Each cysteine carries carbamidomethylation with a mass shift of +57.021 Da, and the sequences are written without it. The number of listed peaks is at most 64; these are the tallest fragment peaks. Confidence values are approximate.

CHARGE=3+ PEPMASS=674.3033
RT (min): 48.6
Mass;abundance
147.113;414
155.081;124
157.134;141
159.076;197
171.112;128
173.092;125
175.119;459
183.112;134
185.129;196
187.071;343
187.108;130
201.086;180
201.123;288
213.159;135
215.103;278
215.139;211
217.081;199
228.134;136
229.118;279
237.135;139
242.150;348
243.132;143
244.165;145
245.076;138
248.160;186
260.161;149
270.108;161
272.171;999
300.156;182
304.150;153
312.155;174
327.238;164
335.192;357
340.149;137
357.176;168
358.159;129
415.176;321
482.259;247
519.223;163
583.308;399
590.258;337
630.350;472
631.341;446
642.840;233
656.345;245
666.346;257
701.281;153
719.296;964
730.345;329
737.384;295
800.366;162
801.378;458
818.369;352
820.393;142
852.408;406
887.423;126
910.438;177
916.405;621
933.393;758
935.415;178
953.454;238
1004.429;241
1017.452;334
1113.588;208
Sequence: KTCEAEVDATDAM(ox)TFSTK [0.99]
Chemical formula: C82H133N21O34S2
Explained intensity: 46%
Cleavages seen: 14 of 17
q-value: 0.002
Marked peaks:
- y1, 147.113
- y2, 248.160
- y3, 335.192
- y4, 482.259
- y5, 583.308
- y6, 730.345
- y7, 801.378
- y8, 916.405
- y9, 1017.452
- b4, 519.223
- b5, 590.258
- b6, 719.296
- b7, 818.369
- b8, 933.393
- b9, 1004.429
- y6-CH4SO, 666.346
- y7-CH4SO, 737.384
- y8-CH4SO, 852.408
- y9-CH4SO, 953.454
- b6-H2O, 701.281
- b7-H2O, 800.366
- AEV internal, 300.156

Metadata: The digest was prepared with trypsin. Tandem mass spectra were obtained on Q Exactive Plus by means of HCD fragmentation.